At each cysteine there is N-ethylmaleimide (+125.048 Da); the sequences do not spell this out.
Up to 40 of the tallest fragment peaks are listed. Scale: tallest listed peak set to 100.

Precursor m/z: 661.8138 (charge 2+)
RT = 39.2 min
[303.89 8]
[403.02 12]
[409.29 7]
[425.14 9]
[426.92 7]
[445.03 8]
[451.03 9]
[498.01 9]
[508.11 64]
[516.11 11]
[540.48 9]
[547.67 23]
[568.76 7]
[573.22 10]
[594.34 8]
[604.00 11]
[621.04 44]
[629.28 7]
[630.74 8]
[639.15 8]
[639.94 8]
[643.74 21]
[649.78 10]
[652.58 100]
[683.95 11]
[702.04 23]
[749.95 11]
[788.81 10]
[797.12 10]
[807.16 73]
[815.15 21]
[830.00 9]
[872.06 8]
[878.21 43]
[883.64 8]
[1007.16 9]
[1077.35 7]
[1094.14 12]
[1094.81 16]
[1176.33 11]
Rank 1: IDSEAGELGFER [0.99]
Molecular formula: C56H87N15O22; Calculated mass: 1321.6150 Da; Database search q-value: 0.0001; Observed mass: 1321.613 Da
Assigned peaks:
| m/z | ion |
|---|---|
| 303.89 | y2+ |
| 451.03 | y3+ |
| 508.11 | y4+ |
| 621.04 | y5+ |
| 749.95 | y6+ |
| 807.16 | y7+ |
| 878.21 | y8+ |
| 1007.16 | y9+ |
| 1094.14 | y10+ |
| 547.67 | y10++ |
| 445.03 | b4+ |
| 516.11 | b5+ |
| 573.22 | b6+ |
| 702.04 | b7+ |
| 815.15 | b8+ |
| 872.06 | b9+ |
| 604.00 | y5-NH3+ |
| 1077.35 | y10-NH3+ |
| 426.92 | b4-H2O+ |
| 498.01 | b5-H2O+ |
| 683.95 | b7-H2O+ |
| 797.12 | b8-H2O+ |
| 652.58 | p-H2O++ |

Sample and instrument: Digestion of the proteins employed trypsin. Acquisition: CID on Orbitrap Fusion Lumos. Expect fragment mass errors of up to 0.5 m/z.